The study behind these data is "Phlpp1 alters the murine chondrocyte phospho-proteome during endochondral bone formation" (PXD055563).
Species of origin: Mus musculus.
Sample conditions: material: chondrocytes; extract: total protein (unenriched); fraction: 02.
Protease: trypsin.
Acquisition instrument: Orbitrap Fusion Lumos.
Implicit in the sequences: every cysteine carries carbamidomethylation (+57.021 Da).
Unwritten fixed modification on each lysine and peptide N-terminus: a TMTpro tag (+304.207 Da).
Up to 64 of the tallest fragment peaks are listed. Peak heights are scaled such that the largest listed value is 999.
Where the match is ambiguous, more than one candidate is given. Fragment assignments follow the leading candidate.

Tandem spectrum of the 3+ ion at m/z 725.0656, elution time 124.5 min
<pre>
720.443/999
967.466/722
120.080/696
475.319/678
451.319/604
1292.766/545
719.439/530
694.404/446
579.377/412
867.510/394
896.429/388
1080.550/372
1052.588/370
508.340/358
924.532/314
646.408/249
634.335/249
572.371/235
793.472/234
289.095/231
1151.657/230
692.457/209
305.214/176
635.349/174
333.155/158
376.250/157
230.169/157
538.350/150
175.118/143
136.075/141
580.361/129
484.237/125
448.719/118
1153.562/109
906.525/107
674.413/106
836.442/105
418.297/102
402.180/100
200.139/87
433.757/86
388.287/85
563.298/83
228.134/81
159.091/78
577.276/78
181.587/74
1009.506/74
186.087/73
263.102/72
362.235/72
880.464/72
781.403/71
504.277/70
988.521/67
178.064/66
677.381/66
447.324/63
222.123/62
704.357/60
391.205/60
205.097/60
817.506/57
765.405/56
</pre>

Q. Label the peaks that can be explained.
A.
- y1, 451.319
- y2, 508.340
- y3, 579.377
- y4, 692.457
- b2, 563.298
- b3, 634.335
- b4, 781.403
- b5, 896.429
- b6, 967.466
- b7, 1080.550
- internal-ICQ, 402.180
- immonium F, 120.080
- tag ion, 305.214

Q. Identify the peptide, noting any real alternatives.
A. EEAFDAICQLIAGK (confidence 0.99)

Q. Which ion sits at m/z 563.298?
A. m/z 563.298 is assigned as b2, that is, the first 2 residues (EE), charge 1+.